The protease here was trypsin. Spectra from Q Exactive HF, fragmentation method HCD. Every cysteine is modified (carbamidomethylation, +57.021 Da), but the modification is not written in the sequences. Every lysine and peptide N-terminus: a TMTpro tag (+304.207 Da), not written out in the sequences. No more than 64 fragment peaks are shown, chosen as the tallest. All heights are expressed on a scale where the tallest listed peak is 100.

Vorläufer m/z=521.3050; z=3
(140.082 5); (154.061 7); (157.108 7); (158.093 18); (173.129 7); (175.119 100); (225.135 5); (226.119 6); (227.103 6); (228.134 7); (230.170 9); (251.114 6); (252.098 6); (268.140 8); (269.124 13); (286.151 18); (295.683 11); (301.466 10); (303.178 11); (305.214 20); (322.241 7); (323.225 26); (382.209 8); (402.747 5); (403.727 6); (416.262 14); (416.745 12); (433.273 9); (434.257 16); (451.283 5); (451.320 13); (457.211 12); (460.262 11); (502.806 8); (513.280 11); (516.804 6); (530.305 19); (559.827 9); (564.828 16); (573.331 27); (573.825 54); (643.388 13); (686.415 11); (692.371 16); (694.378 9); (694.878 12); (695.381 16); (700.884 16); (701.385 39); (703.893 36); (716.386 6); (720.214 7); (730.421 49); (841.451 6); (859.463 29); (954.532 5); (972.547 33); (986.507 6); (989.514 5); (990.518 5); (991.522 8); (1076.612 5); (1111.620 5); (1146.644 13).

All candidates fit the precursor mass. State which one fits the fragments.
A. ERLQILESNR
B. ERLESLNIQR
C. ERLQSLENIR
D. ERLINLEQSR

B - ERLESLNIQR. Ion matches (b and y): 7 for A, 16 for B, 7 for C and 6 for D.

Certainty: 99%
Marked peaks: 175.119 = y1, 573.825 = b7 2+, 730.421 = y6, 972.547 = y8, 859.463 = y7, 573.331 = b2-NH3, 305.214 = whole tag, 530.305 = y4, 286.151 = y2-NH3, 158.093 = y1-NH3, 564.828 = y9 2+, 434.257 = b1, 416.262 = y3, 1146.644 = b7, 643.388 = y5, 416.745 = b4 2+, 460.262 = b5 2+, 295.683 = b2 2+, 303.178 = y2, 513.280 = y4-NH3, 686.415 = b3-NH3, 228.134 = int(LN), 157.108 = y1-H2O, 516.804 = b6 2+, 841.451 = y7-H2O, 1111.620 = y9-NH3, 954.532 = y8-H2O